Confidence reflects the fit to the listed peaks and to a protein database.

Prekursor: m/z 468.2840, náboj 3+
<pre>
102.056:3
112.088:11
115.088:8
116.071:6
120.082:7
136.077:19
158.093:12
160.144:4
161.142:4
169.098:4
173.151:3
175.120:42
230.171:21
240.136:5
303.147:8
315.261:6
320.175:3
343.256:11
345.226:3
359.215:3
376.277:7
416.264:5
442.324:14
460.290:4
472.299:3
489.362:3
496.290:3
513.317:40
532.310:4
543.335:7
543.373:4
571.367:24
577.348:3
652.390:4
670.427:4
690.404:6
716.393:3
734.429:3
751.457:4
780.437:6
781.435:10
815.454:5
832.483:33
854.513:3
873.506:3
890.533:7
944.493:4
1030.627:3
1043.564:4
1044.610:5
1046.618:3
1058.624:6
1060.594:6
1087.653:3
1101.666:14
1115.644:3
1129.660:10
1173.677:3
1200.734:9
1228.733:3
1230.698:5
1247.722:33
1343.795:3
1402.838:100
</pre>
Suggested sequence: (tmt)-IVEYRPAAVR
Probability correct: 0.99
Chemical formula: C61[13C]4H108N17[15N]O16
Calculated monoisotopic mass: 1401.8295 Da
Error: +0.5 ppm
Bond coverage: 9 of 9
Measured neutral mass: 1401.830 Da
Order not shown by the fragments: none
Annotation:
<pre>
102.056:3 <imm(E)>
112.088:11 <imm(R-NH3)>
115.088:8 <none>
116.071:6 <none>
120.082:7 <none>
136.077:19 <imm(Y)>
158.093:12 <y1-NH3>
160.144:4 <none>
161.142:4 <none>
169.098:4 <internal-PA>
173.151:3 <none>
175.120:42 <y1>
230.171:21 <tag ion>
240.136:5 <internal-PAA>
303.147:8 <none>
315.261:6 <a1>
320.175:3 <internal-YR>
343.256:11 <b1>
345.226:3 <y3>
359.215:3 <none>
376.277:7 <none>
416.264:5 <y4>
442.324:14 <b2>
460.290:4 <none>
472.299:3 <none>
489.362:3 <none>
496.290:3 <y5-NH3>
513.317:40 <y5>
532.310:4 <none>
543.335:7 <none>
543.373:4 <a3>
571.367:24 <b3>
577.348:3 <none>
652.390:4 <y6-NH3>
670.427:4 <none>
690.404:6 <none>
716.393:3 <none>
734.429:3 <b4>
751.457:4 <none>
780.437:6 <none>
781.435:10 <none>
815.454:5 <y7-NH3>
832.483:33 <y7>
854.513:3 <none>
873.506:3 <b5-NH3>
890.533:7 <b5>
944.493:4 <y8-NH3>
1030.627:3 <a7>
1043.564:4 <y9-NH3>
1044.610:5 <none>
1046.618:3 <none>
1058.624:6 <b7>
1060.594:6 <y9>
1087.653:3 <none>
1101.666:14 <a8>
1115.644:3 <none>
1129.660:10 <b8>
1173.677:3 <none>
1200.734:9 <a9>
1228.733:3 <b9>
1230.698:5 <none>
1247.722:33 <none>
1343.795:3 <none>
1402.838:100 <precursor>
</pre>

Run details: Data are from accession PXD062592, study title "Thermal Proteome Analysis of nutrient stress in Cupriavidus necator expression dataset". Sample from Cupriavidus necator H16. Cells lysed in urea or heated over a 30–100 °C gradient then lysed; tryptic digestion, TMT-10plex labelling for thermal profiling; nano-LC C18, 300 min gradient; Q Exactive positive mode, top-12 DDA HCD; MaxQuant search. Proteins were subjected to digestion with trypsin. Note that the instrument was Q Exactive. These are deconvoluted peaks, so an ion of higher charge, the precursor included, can appear at its 1+ m/z.